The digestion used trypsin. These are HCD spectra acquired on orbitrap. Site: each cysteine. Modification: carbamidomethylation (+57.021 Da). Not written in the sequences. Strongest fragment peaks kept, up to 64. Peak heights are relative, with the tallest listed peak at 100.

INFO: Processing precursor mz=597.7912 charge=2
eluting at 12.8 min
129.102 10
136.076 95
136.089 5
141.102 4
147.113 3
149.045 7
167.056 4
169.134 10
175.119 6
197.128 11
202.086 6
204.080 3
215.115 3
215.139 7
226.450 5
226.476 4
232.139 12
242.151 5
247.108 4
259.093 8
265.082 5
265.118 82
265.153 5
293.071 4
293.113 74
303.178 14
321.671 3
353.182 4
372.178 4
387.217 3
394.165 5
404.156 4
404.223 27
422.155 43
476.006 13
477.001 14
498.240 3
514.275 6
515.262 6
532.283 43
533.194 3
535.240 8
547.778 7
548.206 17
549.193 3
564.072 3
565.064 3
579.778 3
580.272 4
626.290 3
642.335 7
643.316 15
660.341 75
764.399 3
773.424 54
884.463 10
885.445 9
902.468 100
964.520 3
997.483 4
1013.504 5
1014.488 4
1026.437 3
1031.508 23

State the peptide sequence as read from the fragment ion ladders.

Converting the precursor at m/z 597.7912 (2+) to neutral mass gives 1193.568 Da.

Here is the y series, read from the C-terminus and starting from water plus a proton (19.018):
y1 175.119: +156.101 = R
y2 232.139: +57.020 = G
y3 303.178: +71.039 = A
y4 404.223: +101.045 = T
y5 532.283: +128.060 = Q
y6 660.341: +128.058 = Q
y7 773.424: +113.083 = L/I
y8 902.468: +129.044 = E
y9 1031.508: +129.040 = E
The whole peptide (MH+) lies 163.07 above the last y ion, matching Y

We read the b series from the N-terminus, starting from a proton (1.007):
b2 293.113: +292.106 = maybe E + Y; order not shown
b3 422.155: +129.042 = E
b4 535.240: +113.085 = L/I

YEELQQTAGR is the matched peptide, and its calculated mass is 1193.568 Da. The mass differences alone cannot distinguish L from I.

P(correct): 99%
Annotated peaks: 175.12 y1, 232.14 y2, 303.18 y3, 404.22 y4, 532.28 y5, 660.34 y6, 773.42 y7, 387.22 y7^2, 902.47 y8, 1031.51 y9, 293.11 b2, 422.16 b3, 535.24 b4, 215.12 y2-NH3, 514.28 y5-H2O, 642.34 y6-H2O, 643.32 y6-NH3, 321.67 y6-H2O^2, 884.46 y8-H2O, 885.45 y8-NH3, 1013.50 y9-H2O, 1014.49 y9-NH3, 265.12 a2, 242.15 internal LQ, 259.09 internal EE, 372.18 internal EEL, 136.08 Y immonium